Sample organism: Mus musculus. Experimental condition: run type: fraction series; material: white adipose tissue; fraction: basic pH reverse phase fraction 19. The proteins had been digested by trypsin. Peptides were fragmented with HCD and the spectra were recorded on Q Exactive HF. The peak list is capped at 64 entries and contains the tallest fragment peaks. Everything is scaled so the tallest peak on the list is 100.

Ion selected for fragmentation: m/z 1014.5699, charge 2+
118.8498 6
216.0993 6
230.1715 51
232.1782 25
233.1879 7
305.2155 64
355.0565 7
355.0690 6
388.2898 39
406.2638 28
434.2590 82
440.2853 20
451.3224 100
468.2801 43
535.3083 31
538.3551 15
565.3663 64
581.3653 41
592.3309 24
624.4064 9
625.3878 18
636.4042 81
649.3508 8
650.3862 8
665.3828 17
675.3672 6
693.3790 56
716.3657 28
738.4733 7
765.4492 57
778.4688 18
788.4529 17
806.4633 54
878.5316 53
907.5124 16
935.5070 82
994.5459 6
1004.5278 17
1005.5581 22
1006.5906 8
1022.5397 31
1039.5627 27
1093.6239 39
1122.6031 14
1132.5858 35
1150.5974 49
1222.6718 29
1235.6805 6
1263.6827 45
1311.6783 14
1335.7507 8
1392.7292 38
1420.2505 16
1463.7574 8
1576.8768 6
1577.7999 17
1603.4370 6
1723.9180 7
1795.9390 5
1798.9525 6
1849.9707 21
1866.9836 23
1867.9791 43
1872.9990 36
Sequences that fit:
1. [TMTpro]-ETGTLESQLEANK[TMTpro], probability 99%
Chemical formula: C74[13C]14H148N18[15N]4O31
Intensity explained: 69%
Bond coverage: 12 of 12
Species: Mus musculus
Measured neutral mass: 2027.125 Da
Order not fixed by the main ion series: none
Peak labels: 216.0993: int SQ, 305.2155: tag ion, 406.2638: a1, 434.2590: b1, 451.3224: y1, 535.3083: b2, 565.3663: y2, 592.3309: b3, 636.4042: y3, 665.3828: a4, 675.3672: b4-H2O, 693.3790: b4, 765.4492: y4, 778.4688: a5, 788.4529: b5-H2O, 806.4633: b5, 878.5316: y5, 907.5124: a6, 935.5070: b6, 994.5459: a7, 1004.5278: b7-H2O, 1005.5581: parent-H2O++, 1006.5906: y6, 1022.5397: b7, 1093.6239: y7, 1122.6031: a8, 1132.5858: b8-H2O, 1150.5974: b8, 1222.6718: y8, 1235.6805: a9, 1263.6827: b9, 1335.7507: y9, 1392.7292: b10, 1463.7574: b11, 1577.7999: b12